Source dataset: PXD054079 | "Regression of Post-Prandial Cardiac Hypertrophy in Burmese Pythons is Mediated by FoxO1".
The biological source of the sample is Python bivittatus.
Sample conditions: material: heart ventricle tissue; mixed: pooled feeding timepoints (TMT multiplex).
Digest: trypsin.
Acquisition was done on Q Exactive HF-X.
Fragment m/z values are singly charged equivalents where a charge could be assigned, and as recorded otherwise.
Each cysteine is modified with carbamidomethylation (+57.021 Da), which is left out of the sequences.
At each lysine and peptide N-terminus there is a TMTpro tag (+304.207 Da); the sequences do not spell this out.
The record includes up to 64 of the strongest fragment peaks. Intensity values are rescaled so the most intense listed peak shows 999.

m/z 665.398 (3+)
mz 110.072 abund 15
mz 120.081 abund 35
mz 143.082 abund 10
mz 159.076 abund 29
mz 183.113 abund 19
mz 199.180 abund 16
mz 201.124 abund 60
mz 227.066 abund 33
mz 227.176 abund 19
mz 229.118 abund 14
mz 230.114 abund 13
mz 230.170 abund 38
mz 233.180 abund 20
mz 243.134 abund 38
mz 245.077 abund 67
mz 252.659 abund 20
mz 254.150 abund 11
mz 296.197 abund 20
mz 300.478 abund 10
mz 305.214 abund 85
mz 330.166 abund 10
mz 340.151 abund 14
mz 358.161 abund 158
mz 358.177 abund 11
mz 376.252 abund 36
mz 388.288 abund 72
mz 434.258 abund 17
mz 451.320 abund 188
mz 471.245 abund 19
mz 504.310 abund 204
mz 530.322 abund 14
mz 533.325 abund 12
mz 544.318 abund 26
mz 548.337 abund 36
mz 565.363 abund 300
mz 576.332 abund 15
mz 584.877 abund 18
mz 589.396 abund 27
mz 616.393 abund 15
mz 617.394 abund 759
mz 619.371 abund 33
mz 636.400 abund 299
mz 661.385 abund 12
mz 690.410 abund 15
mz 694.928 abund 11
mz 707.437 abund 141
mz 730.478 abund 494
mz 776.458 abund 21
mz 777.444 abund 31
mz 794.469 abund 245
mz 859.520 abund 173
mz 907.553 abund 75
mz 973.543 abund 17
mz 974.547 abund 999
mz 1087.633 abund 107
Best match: AQIIEDILSAANK (near certain, 99%)
PTMs: only the fixed ones; Elemental formula: C76[13C]14H154N18[15N]4O27; Monoisotopic mass: 1993.1705 Da; Measured neutral mass: 1993.172 Da
Ions assigned:
m/z 451.320: y1 +K
m/z 565.363: y2 +N
m/z 636.400: y3 +A
m/z 707.437: y4 +A
m/z 794.469: y5 +S
m/z 907.553: y6 +L
m/z 376.252: b1 +A
m/z 504.310: b2 +Q
m/z 617.394: b3 +I
m/z 730.478: b4 +I
m/z 859.520: b5 +E
m/z 974.547: b6 +D
m/z 1087.633: b7 +I
m/z 548.337: y2-NH3
m/z 619.371: y3-NH3
m/z 690.410: y4-NH3
m/z 776.458: y5-H2O
m/z 777.444: y5-NH3
m/z 589.396: a3
m/z 143.082: internal-AA
m/z 159.076: internal-SA
m/z 183.113: internal-LS-H2O
m/z 199.180: internal-II-CO
m/z 201.124: internal-LS
m/z 227.066: internal-ED-H2O
m/z 227.176: internal-II
m/z 229.118: internal-DI
m/z 230.114: internal-SAA
m/z 243.134: internal-IE
m/z 245.077: internal-ED
m/z 340.151: internal-IED-H2O
m/z 358.161: internal-IED
m/z 471.245: internal-IIED
m/z 305.214: tag ion